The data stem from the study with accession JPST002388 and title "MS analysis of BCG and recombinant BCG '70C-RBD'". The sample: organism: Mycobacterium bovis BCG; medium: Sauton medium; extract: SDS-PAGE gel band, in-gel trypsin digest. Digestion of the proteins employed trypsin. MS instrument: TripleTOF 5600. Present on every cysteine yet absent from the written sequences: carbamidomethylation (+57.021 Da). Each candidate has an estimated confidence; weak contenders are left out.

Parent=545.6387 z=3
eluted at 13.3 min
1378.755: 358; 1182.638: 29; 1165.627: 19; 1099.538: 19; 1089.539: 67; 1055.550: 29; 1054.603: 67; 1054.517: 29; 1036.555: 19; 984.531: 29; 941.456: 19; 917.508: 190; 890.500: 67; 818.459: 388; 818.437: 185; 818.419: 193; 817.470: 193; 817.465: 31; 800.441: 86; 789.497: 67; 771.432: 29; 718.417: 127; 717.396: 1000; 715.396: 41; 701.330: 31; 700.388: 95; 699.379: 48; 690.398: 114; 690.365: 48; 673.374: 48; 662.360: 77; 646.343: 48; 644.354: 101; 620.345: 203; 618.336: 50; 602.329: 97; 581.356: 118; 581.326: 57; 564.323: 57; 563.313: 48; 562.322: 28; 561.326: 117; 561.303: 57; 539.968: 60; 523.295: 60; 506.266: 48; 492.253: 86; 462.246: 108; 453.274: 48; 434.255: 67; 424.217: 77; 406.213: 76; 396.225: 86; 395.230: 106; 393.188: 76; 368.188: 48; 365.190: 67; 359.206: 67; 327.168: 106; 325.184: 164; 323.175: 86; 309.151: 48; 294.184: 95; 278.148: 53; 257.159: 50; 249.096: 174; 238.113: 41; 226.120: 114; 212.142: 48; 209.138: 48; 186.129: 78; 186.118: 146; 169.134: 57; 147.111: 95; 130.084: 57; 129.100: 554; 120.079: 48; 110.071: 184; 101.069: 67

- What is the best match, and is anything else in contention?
  AGKPVQHVTPPQTFK (confidence 0.99)

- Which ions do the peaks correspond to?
  a2+: 101.07
immonium H: 110.07
b3-H2O++: 120.08
y1-NH3+: 130.08
y1+: 147.11
int. PQ: 226.12
b3+: 257.16
y2+: 294.18
int. PPQ: 323.18
int. PQT: 327.17
y6++: 359.21
y3+: 395.23
int. TPPQ: 424.22
b5+: 453.27
int. PVQH: 462.25
y4-NH3+: 506.27
y4+: 523.30
precursor-NH3+++: 539.97
b6-NH3+: 564.32
y5-H2O+: 602.33
y5+: 620.35
b13-H2O++: 662.36
y6-H2O+: 699.38
b7-H2O+: 700.39
y6+: 717.40
b8-NH3+: 800.44
b8+: 817.47
y7+: 818.44
y8+: 917.51
y9-H2O+: 1036.56
y10+: 1182.64
y12+: 1378.76